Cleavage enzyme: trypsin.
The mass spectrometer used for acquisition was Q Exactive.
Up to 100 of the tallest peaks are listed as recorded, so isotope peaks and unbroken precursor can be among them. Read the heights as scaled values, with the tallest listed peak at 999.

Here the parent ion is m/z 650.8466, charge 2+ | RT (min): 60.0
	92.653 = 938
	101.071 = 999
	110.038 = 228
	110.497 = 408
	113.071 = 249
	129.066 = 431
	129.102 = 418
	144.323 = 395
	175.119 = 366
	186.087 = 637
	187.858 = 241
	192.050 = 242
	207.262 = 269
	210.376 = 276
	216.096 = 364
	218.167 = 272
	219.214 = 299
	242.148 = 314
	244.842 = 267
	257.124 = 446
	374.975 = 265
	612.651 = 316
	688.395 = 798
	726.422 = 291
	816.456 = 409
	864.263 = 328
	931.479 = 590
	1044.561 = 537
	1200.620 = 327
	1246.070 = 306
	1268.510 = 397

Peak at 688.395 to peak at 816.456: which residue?
The gap is 128.061, which matches glutamine (Q), residue mass 128.059.

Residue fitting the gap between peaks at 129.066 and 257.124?
Observed 128.058, residue mass 128.059, matched to glutamine (Q).

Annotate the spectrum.
y1 +R = 175.119, y6 = 688.395, y7 +Q = 816.456, y8 +D = 931.479, y9 +L = 1044.561, b2 +AG = 129.066, b3 +Q = 257.124, a2 = 101.071

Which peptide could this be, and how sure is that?
1. AGQLDQSEALLR - 99%